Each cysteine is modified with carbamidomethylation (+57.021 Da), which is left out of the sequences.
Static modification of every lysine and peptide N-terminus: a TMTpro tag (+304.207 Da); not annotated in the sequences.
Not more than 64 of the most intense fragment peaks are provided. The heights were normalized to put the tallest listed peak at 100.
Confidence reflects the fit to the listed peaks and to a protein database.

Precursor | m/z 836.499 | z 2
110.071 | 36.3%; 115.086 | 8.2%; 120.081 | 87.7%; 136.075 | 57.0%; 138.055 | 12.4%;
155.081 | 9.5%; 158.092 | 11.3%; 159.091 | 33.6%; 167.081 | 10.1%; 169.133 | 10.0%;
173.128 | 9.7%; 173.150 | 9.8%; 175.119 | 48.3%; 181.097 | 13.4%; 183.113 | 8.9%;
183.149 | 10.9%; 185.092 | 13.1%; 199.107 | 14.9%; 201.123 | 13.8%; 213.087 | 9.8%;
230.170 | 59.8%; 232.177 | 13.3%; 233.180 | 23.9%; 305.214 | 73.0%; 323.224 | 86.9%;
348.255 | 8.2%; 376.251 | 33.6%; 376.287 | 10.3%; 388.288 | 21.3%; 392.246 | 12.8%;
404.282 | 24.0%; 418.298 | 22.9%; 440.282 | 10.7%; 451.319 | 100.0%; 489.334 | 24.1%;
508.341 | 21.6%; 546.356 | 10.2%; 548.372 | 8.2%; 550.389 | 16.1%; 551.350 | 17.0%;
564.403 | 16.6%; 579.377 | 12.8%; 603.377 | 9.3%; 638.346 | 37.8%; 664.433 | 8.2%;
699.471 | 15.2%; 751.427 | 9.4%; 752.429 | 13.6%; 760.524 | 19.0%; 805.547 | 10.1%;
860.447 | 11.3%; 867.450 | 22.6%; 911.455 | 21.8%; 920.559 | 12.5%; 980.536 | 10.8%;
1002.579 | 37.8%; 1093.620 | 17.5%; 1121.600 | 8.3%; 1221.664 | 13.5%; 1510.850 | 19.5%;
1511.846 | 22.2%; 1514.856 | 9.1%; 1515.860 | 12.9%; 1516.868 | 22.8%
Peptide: SFNVDLLAGK (prob. 0.99)
Mods: only the fixed ones; Matched intensity: 27%; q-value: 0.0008; Species: Homo sapiens; Order taken from the database: F2-V4
Fragment annotation:
* 120.081 = immonium F
* 305.214 = cleaved tag
* 392.246 = b1
* 451.319 = y1
* 508.341 = y2
* 579.377 = y3
* 752.429 = b4
* 805.547 = y5
* 867.450 = b5
* 980.536 = b6
* 1093.620 = b7
Likely co-fragmented peptide: AFDICPLVK (2+, m/z 835.99): y2 550.389, b3 638.346, b4 751.427, y4 760.524, b5 911.455, y5 920.559, b7 1121.600

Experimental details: The sample was taken from Homo sapiens. enzyme=trypsin. The instrument in this experiment was Orbitrap Exploris 480; ions were fragmented by HCD.